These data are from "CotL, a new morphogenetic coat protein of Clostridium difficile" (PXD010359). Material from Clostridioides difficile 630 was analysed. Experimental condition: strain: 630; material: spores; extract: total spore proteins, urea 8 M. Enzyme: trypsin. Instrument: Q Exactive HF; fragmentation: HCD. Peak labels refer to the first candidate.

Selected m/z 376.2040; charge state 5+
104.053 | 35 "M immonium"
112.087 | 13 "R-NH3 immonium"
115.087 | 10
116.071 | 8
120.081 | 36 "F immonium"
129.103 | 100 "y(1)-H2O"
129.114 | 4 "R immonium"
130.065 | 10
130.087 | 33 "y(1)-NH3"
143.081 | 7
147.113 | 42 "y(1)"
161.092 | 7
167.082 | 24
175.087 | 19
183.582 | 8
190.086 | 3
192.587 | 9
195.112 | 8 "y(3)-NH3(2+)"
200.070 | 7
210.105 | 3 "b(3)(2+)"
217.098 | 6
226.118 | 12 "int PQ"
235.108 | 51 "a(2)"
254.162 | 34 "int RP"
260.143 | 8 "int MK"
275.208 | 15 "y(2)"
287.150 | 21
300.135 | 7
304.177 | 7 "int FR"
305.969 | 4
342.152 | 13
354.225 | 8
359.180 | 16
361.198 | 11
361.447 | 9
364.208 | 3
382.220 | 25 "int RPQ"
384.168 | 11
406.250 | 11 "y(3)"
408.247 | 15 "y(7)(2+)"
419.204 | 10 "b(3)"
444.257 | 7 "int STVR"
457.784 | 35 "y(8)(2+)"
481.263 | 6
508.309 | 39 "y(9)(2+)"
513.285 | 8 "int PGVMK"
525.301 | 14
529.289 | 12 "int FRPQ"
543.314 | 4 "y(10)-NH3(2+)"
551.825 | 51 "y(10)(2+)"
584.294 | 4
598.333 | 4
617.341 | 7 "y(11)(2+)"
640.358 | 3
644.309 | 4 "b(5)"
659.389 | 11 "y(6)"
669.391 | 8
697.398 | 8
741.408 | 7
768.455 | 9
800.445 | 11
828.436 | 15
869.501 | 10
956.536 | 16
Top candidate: DFRPQMSTVRPGVMKK
Estimated confidence: high
Error: +1.3 ppm; Intensity explained: 65%; Protein's organism: Clostridioides difficile; Precursor neutral mass: 1875.984 Da